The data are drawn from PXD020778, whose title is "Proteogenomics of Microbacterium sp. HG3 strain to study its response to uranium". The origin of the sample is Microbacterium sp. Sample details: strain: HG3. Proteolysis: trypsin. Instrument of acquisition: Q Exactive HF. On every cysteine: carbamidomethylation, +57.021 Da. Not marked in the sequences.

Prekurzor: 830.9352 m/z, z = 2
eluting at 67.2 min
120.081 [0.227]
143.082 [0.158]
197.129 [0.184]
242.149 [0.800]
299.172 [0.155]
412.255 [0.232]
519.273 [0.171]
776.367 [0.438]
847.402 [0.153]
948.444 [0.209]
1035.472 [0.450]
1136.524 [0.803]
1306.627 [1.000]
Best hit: AAVIGLTSTAGAEWASR
Est. probability: 0.99
Monoisotopic mass: 1659.8580 Da
Explained intensity: 89%
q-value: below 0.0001
Explained peaks: 1306.627 -> y13, 1136.524 -> y11, 242.149 -> b3, 1035.472 -> y10, 776.367 -> y7, 412.255 -> b5, 948.444 -> y9, 519.273 -> y4, 143.082 -> b2, 847.402 -> y8